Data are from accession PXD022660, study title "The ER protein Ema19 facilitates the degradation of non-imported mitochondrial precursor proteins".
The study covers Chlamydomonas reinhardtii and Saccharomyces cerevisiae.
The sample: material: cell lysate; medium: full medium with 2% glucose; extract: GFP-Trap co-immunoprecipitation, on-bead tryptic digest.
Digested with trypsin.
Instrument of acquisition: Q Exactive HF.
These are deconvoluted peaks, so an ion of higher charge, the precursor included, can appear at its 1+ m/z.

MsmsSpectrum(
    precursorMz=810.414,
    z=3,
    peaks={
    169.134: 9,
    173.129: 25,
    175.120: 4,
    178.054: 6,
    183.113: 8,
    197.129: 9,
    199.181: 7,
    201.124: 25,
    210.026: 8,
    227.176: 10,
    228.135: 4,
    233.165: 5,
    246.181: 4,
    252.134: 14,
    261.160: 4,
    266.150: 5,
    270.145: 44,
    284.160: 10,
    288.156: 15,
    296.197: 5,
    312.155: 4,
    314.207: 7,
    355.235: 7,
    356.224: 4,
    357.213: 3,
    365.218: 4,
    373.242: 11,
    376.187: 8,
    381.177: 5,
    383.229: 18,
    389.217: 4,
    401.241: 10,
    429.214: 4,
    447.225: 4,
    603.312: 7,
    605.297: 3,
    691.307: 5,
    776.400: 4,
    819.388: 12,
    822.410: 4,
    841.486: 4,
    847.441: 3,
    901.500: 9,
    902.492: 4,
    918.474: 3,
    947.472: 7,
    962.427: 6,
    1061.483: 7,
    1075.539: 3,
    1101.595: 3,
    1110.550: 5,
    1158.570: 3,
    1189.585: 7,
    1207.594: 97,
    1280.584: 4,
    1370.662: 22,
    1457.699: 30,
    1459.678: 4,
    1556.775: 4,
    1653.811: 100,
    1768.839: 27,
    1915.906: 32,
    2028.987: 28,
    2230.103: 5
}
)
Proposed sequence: LSSILFDPVSYPYKTDNDQVK (0.99)
Calculated mass: 2428.2162 Da
Share of listed intensity explained: 84%
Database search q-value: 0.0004
From protein: Nucleoporin NUP145 (NUP145, P49687)
Position in protein: 842-862
Species: Saccharomyces cerevisiae
Residues the ladder does not order: T15-D16, N17-Q19, V20-K21
Peak identities:
ion	m/z
PV-CO internal	169.134
a2	173.129
b2-H2O	183.113
PV internal	197.129
IL-CO internal	199.181
b2	201.124
IL internal	227.176
QV internal	228.135
LF-CO internal	233.165
y2	246.181
LF internal	261.160
PVS-H2O internal	266.150
b3-H2O	270.145
PVS internal	284.160
b3	288.156
SIL-H2O internal	296.197
DPV internal	312.155
SIL internal	314.207
y3-NH3	357.213
a4	373.242
LFD internal	376.187
b4-H2O	383.229
PYK internal	389.217
b4	401.241
PVSY internal	447.225
y5	603.312
PYKTD internal	605.297
y7	819.388
b15-H2O++	847.441
y8	947.472
y9	1110.550
y20++	1158.570
y10-H2O	1189.585
y10	1207.594
y11	1370.662
y12	1457.699
y13	1556.775
y14	1653.811
y15	1768.839
y16	1915.906
y17	2028.987